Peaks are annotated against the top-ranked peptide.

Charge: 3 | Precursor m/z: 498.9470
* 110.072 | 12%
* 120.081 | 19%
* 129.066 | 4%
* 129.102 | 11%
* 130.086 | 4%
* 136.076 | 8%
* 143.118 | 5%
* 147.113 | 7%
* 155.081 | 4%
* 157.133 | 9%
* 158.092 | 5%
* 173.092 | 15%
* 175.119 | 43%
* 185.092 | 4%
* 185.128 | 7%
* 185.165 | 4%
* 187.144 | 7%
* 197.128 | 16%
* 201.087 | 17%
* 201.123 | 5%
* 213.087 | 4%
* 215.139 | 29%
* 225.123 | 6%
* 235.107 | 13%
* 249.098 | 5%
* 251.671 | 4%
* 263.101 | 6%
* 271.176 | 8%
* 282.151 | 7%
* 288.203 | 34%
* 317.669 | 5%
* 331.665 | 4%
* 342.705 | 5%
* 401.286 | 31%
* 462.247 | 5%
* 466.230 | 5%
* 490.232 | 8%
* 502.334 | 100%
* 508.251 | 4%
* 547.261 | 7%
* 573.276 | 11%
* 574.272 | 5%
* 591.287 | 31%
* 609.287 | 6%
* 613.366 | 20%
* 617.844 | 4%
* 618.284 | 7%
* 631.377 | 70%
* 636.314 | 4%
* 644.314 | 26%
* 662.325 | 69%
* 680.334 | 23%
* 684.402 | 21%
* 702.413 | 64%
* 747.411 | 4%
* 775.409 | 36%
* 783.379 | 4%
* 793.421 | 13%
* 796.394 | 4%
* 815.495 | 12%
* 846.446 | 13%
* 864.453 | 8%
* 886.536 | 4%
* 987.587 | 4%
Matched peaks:
| m/z | ion |
|---|---|
| 175.12 | y1+ +R |
| 288.20 | y2+ +L |
| 401.29 | y3+ +L |
| 502.33 | y4+ +T |
| 251.67 | y4++ |
| 631.38 | y5+ +E |
| 702.41 | y6+ +A |
| 815.50 | y7+ +L |
| 886.54 | y8+ +A |
| 987.59 | y9+ +T |
| 508.25 | b4+ |
| 680.33 | b6+ +TA |
| 793.42 | b7+ +L |
| 864.45 | b8+ +A |
| 158.09 | y1-NH3+ |
| 271.18 | y2-NH3+ |
| 613.37 | y5-H2O+ |
| 684.40 | y6-H2O+ |
| 342.71 | y6-H2O++ |
| 617.84 | y11-H2O++ |
| 225.12 | b2-H2O+ |
| 591.29 | b5-H2O+ |
| 662.33 | b6-H2O+ |
| 331.67 | b6-H2O++ |
| 775.41 | b7-H2O+ |
| 846.45 | b8-H2O+ |
| 215.14 | a2+ |
| 155.08 | TA-H2O internal |
| 157.13 | AL-CO internal |
| 173.09 | TA internal |
| 185.13 | AL internal |
| 201.09 | AE internal |
| 110.07 | Imm-H |
Peptide: EIQHTALAETLLR
Confidence in the match: 0.99
Alternative assignments: none close
Elemental formula: C65H111N19O21 | Calculated monoisotopic mass: 1493.8202 Da | Precursor error: -0.7 ppm | Bonds covered: 9 of 12 | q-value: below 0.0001

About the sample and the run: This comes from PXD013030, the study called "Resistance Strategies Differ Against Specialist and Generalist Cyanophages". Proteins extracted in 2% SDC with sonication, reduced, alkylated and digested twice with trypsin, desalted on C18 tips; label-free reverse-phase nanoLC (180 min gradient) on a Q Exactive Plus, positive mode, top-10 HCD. Conditions of this sample: organism: Synechococcus; treatment: cyanophage infection. The enzyme used for digestion was trypsin. The spectra were recorded with HCD fragmentation.